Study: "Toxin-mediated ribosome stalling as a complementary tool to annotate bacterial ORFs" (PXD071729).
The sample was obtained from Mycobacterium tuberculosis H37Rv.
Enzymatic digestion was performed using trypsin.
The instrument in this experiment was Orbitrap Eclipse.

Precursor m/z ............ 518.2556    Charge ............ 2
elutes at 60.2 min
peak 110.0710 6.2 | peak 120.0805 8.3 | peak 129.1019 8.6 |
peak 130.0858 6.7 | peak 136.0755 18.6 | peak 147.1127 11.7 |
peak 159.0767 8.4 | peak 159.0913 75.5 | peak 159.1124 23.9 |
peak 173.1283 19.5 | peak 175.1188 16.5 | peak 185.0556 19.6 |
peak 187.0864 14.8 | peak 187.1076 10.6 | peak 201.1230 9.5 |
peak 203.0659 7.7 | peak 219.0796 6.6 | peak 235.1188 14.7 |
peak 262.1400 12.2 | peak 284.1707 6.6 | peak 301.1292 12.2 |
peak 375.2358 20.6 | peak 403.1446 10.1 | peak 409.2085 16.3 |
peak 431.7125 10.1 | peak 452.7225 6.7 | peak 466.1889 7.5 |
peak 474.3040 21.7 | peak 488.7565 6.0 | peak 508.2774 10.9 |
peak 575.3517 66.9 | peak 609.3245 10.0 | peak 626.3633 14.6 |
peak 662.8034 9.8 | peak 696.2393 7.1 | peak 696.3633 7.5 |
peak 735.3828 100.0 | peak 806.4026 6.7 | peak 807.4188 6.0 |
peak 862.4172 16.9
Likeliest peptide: GGWC(cam)TVTVR, probability 99%
Monoisotopic mass: 1034.4967 Da
Precursor mass error: -0.1 ppm
Explained intensity: 52%
Backbone bonds with an ion: 5 of 8
Species: Mycobacterium tuberculosis
Precursor neutral mass: 1034.497 Da
Ion assignments: 159.0913 -> imm W, 173.1283 -> int(TV-CO), 175.1188 -> y1, 201.1230 -> int(TV), 301.1292 -> b3, 375.2358 -> y3, 452.7225 -> y7-NH3^2+, 474.3040 -> y4, 575.3517 -> y5, 735.3828 -> y6
Apparently also in the isolation window: DDPHAC(cam)YSTVFDK (3+, m/z 518.89): 147.1127 -> y1, 262.1400 -> y2, 409.2085 -> y3, 508.2774 -> y4, 609.3245 -> y5, 696.2393 -> b6